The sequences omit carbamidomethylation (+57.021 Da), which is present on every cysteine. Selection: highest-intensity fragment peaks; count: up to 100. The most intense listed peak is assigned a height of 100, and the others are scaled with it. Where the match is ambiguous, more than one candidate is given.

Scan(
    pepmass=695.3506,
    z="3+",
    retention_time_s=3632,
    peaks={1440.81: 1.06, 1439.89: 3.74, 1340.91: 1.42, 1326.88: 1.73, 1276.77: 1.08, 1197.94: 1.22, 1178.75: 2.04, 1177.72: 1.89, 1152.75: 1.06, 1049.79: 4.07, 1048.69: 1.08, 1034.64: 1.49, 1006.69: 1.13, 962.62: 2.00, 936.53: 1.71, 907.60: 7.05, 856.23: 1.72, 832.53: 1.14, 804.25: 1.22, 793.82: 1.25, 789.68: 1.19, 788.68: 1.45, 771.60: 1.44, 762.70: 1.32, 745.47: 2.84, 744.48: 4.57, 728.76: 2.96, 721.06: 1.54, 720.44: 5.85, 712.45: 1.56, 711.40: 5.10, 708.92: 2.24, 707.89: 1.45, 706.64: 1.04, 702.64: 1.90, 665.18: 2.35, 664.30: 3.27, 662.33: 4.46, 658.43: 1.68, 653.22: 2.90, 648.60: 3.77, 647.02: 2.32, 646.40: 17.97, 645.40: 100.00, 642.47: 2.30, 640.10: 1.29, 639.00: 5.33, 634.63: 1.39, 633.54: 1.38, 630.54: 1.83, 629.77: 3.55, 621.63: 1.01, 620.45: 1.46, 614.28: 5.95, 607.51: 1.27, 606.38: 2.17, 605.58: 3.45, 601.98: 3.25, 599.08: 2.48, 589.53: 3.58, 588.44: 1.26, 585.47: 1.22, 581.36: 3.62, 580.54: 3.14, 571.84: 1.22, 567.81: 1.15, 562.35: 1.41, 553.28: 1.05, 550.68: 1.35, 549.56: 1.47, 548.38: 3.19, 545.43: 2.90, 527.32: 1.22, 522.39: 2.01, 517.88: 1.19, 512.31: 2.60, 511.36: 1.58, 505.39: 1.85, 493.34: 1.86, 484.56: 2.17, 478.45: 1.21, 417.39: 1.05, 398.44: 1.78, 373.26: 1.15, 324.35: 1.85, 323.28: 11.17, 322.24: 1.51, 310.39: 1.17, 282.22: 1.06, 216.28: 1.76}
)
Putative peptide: SKLSEYLDIQYVPPEM[Oxidation]R [high, 99%]
Modified residues: oxidation on M16; Chemical formula: C93H146N22O30S; Theoretical neutral mass: 2083.0296 Da; Mass error: +0.2 ppm; Measured neutral mass: 2083.030 Da; Residues the ladder does not order: S1-E5, Y6-I9, P14-R17
Fragment annotation: 645.40 (y5), 646.40 (y5+i), 323.28 (y5^2), 907.60 (y7), 720.44 (b12^2), 744.48 (y6), 1049.79 (b9), 1439.89 (b12), 589.53 (b10^2), 548.38 (y4), 580.54 (b10-H2O^2), 545.43 (b5), 745.47 (y6+i), 549.56 (y4+i), 1440.81 (b12+i)

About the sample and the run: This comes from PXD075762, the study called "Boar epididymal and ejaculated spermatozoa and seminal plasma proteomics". Sample: Sus scrofa domesticus. Experimental condition: strain: Pietrain; material: epididymal spermatozoa; health: mature fertile; fraction: gel band 20; extract: SDS extraction, SDS-PAGE in-gel tryptic digest. The protease used was trypsin. Instrument: LTQ Orbitrap Velos (fragmentation by CID). Fragments were measured at unit resolution, so match them within 0.5 m/z.